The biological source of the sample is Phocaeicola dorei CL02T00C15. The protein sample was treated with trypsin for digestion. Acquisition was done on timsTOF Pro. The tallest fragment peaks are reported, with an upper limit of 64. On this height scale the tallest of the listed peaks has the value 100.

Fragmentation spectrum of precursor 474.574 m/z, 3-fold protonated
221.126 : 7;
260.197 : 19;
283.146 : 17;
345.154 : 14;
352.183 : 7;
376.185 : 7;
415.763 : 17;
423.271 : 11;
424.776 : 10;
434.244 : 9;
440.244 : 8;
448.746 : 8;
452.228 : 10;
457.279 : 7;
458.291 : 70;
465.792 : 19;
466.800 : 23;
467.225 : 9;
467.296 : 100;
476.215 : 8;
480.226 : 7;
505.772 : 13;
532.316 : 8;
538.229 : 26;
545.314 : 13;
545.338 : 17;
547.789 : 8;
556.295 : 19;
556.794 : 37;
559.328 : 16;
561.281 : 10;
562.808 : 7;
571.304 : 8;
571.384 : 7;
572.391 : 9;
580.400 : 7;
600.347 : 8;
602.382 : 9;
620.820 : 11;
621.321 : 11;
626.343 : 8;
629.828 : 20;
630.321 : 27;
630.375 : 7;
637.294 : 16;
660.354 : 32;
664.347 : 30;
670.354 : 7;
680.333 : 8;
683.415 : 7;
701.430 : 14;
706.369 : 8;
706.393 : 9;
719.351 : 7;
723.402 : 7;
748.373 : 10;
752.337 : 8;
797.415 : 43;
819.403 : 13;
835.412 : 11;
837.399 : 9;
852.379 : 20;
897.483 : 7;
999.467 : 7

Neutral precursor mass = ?
Mass (neutral) 1420.700 Da, computed as (m/z − 1.00728) × 3.

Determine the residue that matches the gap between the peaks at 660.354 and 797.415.
Here the gap is 137.061, a match for histidine (H) with its residue mass of 137.059.

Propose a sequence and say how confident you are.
{"YFTNVHDLGDLK": "99%"}

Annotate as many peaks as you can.
797.415: y7
660.354: y6
629.828: y11(2+)
260.197: y2
556.295: y10(2+)
283.146: a2
545.338: y5
505.772: y9(2+)
621.321: y11-17(2+)
620.820: y11-18(2+)
452.228: internal-TNVH
448.746: y8(2+)